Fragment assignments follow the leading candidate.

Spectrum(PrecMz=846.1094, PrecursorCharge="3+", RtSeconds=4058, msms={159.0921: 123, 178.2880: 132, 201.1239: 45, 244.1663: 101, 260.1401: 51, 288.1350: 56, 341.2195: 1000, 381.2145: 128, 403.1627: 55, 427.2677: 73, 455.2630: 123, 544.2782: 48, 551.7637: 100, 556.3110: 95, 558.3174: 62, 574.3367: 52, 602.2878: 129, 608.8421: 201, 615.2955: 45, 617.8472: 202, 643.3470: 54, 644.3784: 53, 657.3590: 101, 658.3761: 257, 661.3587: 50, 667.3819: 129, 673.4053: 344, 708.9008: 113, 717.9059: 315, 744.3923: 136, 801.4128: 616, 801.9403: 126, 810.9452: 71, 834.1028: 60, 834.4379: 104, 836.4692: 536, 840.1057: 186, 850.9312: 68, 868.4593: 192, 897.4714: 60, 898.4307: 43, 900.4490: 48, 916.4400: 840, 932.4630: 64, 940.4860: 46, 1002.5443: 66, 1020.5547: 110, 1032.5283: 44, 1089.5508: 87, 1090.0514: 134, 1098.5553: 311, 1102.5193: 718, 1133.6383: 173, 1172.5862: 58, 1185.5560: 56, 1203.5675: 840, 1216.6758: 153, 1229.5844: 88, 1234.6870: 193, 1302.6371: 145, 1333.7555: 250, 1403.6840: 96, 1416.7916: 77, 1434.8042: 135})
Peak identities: y2 +PK = 244.17, y3 +P = 341.22, y4 +N = 455.26, y5 +T = 556.31, y6 +T = 657.36, y7 +S = 744.39, y8 +G = 801.41, y9 +D = 916.44, y10 +W = 1102.52, y10++ = 551.76, y11 +T = 1203.57, y11++ = 602.29, y12 +V = 1302.64, y13 +T = 1403.68, y16++ +PSL = 850.93, y17++ +Y = 932.46, b4 = 427.27, b5 +F = 574.34, b6 +V = 673.41, b7 +Y = 836.47, b9 +PS = 1020.55, b10 +L = 1133.64, b11 +T = 1234.69, b11++ = 617.85, b12 +V = 1333.76, b12++ = 667.38, b13 +T = 1434.80, b13++ = 717.91, b14++ +W = 810.95, b15++ +D = 868.46, b17++ +GS = 940.49, b20++ +TTN = 1098.56, y9-H2O = 898.43, y11-H2O = 1185.56, b9-H2O = 1002.54, b10-H2O++ = 558.32, b11-H2O = 1216.68, b11-H2O++ = 608.84, b12-H2O++ = 658.38, b13-H2O = 1416.79, b13-H2O++ = 708.90, b14-H2O++ = 801.94, b19-H2O++ = 1032.53, b20-H2O++ = 1089.55, b20-NH3++ = 1090.05, p-H2O+++ = 840.11, int. SL = 201.12, int. TW-CO = 260.14, int. TW = 288.14, int. TWD = 403.16, immonium W = 159.09
Likeliest peptide: KQGLFVYPSLTVTWDGSTTNPPK (prob. 99%)
Modified residues: none | Calculated monoisotopic mass: 2535.3009 Da | Error: +2.1 ppm | Share of listed intensity explained: 92% | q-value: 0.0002 | Source protein: AMP nucleosidase (amn, P0AE13) | Location: 48-70 | Observed mass: 2535.306 Da

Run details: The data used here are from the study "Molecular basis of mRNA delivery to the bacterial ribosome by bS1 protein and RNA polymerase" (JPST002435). Source organism: Escherichia coli. Experimental condition: fraction: peptide SEC fraction 8. The enzyme used for digestion was trypsin. Setup: Orbitrap Fusion Lumos, HCD.